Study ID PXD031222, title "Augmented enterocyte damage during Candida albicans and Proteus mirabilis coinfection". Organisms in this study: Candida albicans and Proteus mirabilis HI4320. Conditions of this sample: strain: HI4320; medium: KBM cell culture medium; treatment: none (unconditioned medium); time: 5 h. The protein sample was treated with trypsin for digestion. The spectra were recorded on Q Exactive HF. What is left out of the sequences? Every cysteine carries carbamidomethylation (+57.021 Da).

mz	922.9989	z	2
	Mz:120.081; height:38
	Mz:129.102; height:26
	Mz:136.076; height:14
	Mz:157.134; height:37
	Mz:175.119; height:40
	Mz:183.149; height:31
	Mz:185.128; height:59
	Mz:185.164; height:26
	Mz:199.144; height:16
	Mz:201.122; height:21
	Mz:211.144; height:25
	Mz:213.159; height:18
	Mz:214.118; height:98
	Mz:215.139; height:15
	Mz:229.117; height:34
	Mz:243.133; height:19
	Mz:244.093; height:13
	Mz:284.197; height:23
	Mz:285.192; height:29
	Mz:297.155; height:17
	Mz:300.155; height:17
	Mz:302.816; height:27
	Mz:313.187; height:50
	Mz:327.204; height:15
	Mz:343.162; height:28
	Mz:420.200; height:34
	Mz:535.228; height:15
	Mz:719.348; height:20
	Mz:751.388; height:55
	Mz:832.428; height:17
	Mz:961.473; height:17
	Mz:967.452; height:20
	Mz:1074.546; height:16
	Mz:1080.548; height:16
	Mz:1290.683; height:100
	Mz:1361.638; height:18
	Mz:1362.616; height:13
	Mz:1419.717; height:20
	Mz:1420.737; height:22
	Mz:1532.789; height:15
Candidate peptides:
1) GGVVIEPLLTDQWYVR: secure
Modifications: none
Formula: C86H133N21O24
Monoisotopic mass: 1843.9832 Da
Mass error: +0.0 ppm
Intensity explained: 39%
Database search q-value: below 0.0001
Source protein: Valine--tRNA ligase (valS, B4F2M9)
Residues: 381-396
Protein's organism: Proteus mirabilis
Fragment matches:
136.076	imm. Y
175.119	y(1)
214.118	b(3)
285.192	a(4)
313.187	b(4)
751.388	y(5)
967.452	y(7)
1080.548	y(8)
1290.683	y(10)
1419.717	y(11)
Likely also present: ALVEANGDIELAIDNMR [z=2] - b(2) 185.128, b(3) 284.197, y(3) 420.200, y(4) 535.228, y(6) 719.348, y(7) 832.428, y(8) 961.473